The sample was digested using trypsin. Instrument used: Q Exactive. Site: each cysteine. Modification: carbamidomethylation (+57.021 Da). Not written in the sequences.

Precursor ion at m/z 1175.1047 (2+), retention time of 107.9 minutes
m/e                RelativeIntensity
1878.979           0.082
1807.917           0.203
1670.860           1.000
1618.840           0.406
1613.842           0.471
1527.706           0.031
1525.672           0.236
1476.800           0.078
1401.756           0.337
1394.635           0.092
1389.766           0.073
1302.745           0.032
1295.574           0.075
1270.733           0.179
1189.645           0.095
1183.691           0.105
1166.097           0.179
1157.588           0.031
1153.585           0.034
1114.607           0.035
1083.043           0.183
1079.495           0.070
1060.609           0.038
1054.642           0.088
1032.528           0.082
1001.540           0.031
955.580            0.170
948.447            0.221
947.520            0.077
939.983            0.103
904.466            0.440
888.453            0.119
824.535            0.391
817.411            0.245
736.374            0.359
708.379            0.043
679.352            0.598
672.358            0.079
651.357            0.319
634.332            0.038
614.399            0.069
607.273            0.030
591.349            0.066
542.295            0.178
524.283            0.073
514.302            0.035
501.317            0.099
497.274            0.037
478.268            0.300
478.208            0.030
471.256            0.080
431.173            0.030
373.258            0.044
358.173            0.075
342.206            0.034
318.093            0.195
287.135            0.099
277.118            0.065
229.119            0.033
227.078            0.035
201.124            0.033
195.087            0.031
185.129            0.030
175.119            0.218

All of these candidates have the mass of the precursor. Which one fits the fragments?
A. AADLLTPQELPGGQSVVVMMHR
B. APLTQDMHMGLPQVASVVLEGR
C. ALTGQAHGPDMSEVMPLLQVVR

Option C. b and y ions matched to peaks: 1 for A, 1 for B and 28 for C.

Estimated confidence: very high
Peak identities: 1670.860 [y15], 679.352 [b7], 1613.842 [y14], 904.466 [y16^2], 824.535 [y7], 736.374 [b8], 1401.756 [y12], 651.357 [a7], 1525.672 [b15], 948.447 [b10], 175.119 [y1], 1807.917 [y16], 1083.043 [y20^2], 1166.097 [precursor-H2O^2], 1270.733 [y11], 542.295 [b6], 955.580 [y8], 1183.691 [y10], 939.983 [y17^2], 501.317 [y4], 287.135 [int. TGQ], 1394.635 [b14], 1054.642 [y9], 1878.979 [y17], 1032.528 [y19^2], 471.256 [b5], 358.173 [int. TGQA], 1295.574 [b13], 524.283 [b6-H2O], 1079.495 [b11], 614.399 [y5], 373.258 [y3], 708.379 [a8], 514.302 [a6], 201.124 [int. EV-CO], 229.119 [int. EV], 195.087 [int. HG], 185.129 [b2]